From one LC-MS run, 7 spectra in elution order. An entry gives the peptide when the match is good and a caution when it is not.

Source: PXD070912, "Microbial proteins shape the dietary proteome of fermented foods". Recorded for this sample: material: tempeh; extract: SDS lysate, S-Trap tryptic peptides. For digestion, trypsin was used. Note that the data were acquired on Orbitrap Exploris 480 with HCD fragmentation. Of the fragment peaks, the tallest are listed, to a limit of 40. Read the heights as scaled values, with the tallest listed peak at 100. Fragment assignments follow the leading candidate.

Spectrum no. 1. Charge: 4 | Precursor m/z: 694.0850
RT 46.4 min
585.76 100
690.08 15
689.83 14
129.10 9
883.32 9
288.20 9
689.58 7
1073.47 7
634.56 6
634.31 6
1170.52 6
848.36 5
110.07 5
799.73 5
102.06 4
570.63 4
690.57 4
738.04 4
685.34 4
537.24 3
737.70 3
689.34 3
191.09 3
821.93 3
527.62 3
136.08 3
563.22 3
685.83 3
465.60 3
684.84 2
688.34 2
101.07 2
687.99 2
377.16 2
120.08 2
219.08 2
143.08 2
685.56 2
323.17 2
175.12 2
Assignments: no ion series assigned
Candidate sequences: unidentified

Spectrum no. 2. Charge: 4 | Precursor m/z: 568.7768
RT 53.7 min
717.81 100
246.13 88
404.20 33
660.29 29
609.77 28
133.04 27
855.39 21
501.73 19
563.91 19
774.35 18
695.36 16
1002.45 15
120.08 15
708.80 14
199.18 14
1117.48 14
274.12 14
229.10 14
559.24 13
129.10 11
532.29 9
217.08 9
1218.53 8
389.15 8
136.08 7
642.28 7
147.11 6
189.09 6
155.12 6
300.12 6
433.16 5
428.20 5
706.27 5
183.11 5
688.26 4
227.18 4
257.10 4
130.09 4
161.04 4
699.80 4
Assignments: 147.11 [y1 +K]; 642.28 [y5]; 227.18 [b2 +LL]; 129.10 [y1-18]; 130.09 [y1-17]; 199.18 [a2]; 136.08 [immonium Y]
Candidate sequences:
1. LLPEKGTPEYEEMIN[Deamidated]NHEK (very weak)
2. LLPEKGTPEYEEMINN[Deamidated]HEK (very weak)
Positional isomers that this scan does not fully resolve.

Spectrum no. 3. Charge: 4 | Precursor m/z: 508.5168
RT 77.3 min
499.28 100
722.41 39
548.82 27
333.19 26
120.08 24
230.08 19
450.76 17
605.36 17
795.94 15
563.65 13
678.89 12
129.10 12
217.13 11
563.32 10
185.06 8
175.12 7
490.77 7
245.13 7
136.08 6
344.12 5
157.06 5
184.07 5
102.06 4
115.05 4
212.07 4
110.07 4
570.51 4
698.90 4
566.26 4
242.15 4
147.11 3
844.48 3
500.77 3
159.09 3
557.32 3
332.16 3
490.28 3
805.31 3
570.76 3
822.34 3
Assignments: 175.12 [y1 +R]; 450.76 [y7^2]; 499.28 [y8^2 +P]; 333.19 [y8^3]; 548.82 [y9^2 +V]; 605.36 [y10^2 +L]; 678.89 [y11^2 +F]; 722.41 [y12^2 +S]; 795.94 [y13^2 +F]; 844.48 [y14^2 +P]; 563.32 [y14^3]; 230.08 [b2 +NN[Deamidated]]; 344.12 [b3 +N]; 822.34 [b7]; 490.28 [y8-18^2]; 490.77 [y8-17^2]; 212.07 [b2-18]; 805.31 [b7-17]; 217.13 [int. PF-28]; 245.13 [int. PF]; 332.16 [int. PFS]; 102.06 [immonium E]; 120.08 [immonium F]; 563.65 [y14^3 13C]
Candidate sequences:
1. NN[Deamidated]NPFSFLVPPKESQRR (weak)
2. N[Deamidated]NNPFSFLVPPKESQRR (weak)
3. NNN[Deamidated]PFSFLVPPKESQRR (very weak)
Positional isomers that this scan does not fully resolve.

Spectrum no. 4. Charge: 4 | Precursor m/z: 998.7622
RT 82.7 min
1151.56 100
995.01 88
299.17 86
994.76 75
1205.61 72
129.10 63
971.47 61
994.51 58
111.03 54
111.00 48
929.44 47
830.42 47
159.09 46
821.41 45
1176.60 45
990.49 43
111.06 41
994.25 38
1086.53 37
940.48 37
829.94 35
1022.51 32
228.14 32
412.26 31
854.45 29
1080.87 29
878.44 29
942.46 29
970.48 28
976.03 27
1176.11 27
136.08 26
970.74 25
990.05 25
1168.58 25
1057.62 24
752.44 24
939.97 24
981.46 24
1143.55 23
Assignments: 1205.61 [y11]; 821.41 [y15^2]; 878.44 [y16^2 +N]; 1086.53 [y19^2 +ETW]; 1080.87 [y29^3]; 1151.56 [y31^3 +PD]; 228.14 [b2 +LN]; 299.17 [b3 +A]; 412.26 [b4 +L]; 752.44 [b7 +KPD]; 854.45 [b16^2]; 1176.11 [b21^2]; 994.25 [precursor-18^4]; 994.51 [precursor-17^4]; 159.09 [immonium W]; 994.76 [precursor-17^4 13C]; 995.01 [precursor-17^4 13C2]; 1176.60 [b21^2 13C]
Candidate sequences:
1. LNALKPDNRIESEGGLIETWNPNN[Ammonia-loss]KPFQC[Carbamidomethyl]AGVALSR (very weak)
2. LNALKPDNRIESEGGLIETWNPN[Ammonia-loss]NKPFQC[Carbamidomethyl]AGVALSR (very weak)
Positional isomers that this scan does not fully resolve.

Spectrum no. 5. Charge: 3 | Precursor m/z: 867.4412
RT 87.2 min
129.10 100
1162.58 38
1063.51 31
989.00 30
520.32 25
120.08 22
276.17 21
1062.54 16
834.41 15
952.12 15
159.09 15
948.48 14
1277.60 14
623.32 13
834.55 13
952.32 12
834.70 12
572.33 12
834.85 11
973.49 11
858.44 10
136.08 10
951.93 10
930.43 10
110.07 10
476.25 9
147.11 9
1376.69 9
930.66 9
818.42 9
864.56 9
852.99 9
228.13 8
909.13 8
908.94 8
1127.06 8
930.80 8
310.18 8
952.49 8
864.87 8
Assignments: 147.11 [y1 +K]; 310.18 [y2 +Y]; 520.32 [y4 +PL]; 948.48 [y9]; 1063.51 [y10 +N[Deamidated]]; 1162.58 [y11 +V]; 1277.60 [y12 +D]; 1376.69 [y13 +V]; 989.00 [y18^2]; 1062.54 [y19^2 +F]; 1127.06 [y20^2 +E]; 276.17 [b2 +FK]; 476.25 [b4 +AE]; 623.32 [b5 +F]; 129.10 [y1-18]; 120.08 [immonium F]; 136.08 [immonium Y]
Candidate sequences:
1. FKAEFPIFDKVDVN[Deamidated]GDNAAPLYK at M+1 (strong)
Modifications: deamidation on N14 | Share of listed intensity explained: 61% | Cleavages seen: 12 of 22

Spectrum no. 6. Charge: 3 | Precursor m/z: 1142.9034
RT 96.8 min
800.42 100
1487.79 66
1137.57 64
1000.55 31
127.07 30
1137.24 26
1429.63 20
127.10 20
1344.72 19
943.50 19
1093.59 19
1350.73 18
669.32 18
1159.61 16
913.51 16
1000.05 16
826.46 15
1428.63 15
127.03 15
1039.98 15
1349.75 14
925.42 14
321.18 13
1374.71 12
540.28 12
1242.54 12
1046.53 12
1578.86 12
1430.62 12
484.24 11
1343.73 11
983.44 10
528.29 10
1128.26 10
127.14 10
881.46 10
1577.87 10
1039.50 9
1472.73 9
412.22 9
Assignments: 321.18 [y3 +SSK]; 484.24 [y4 +Y]; 1242.54 [y10]; 1428.63 [y11 +W]; 925.42 [y15^2]; 826.46 [b7]; 1349.75 [b12]; 1577.87 [b14 +LN[Deamidated]]; 943.50 [b17^2 +GNH]; 1000.05 [b18^2 +L]; 1137.24 [precursor-17^3]; 1000.55 [b18^2 13C]; 1137.57 [precursor-17^3 13C]; 1429.63 [y11 13C]
Candidate sequences:
1. RTPLMQVPVLVDLN[Deamidated]GNHLWVNC[Carbamidomethyl]EQQYSSK (strong)
Modifications: deamidation on N14 and carbamidomethylation on C22 | Share of listed intensity explained: 36% | Cleavages seen: 8 of 28

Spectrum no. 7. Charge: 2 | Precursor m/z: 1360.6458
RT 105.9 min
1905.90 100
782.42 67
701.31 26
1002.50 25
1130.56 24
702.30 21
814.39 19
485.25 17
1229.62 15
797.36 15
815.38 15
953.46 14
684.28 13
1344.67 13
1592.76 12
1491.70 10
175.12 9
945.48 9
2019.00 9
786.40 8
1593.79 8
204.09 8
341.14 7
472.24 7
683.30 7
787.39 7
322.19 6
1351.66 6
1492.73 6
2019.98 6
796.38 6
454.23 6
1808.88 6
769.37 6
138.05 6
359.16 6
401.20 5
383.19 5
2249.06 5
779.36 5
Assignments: 175.12 [y1 +R]; 322.19 [y2 +F]; 485.25 [y3 +Y]; 782.42 [y6 +PTV]; 945.48 [y7 +Y]; 1002.50 [y8 +G]; 1130.56 [y9 +Q]; 1229.62 [y10 +V]; 1344.67 [y11 +D]; 1592.76 [y13 +TF]; 1905.90 [y16 +PSE]; 953.46 [y16^2]; 2019.00 [y17 +I]; 401.20 [b4]; 472.24 [b5 +A]; 701.31 [b7 +ND]; 814.39 [b8 +I]; 383.19 [b4-18]; 454.23 [b5-18]; 683.30 [b7-18]; 684.28 [b7-17]; 796.38 [b8-18]; 797.36 [b8-17]; 786.40 [a8]; 359.16 [int. DATA]
Candidate sequences:
1. LDATANDIPSETFDVQGYPTVYFR at M+1 (strong)
Modifications: none | Share of listed intensity explained: 79% | Cleavages seen: 14 of 23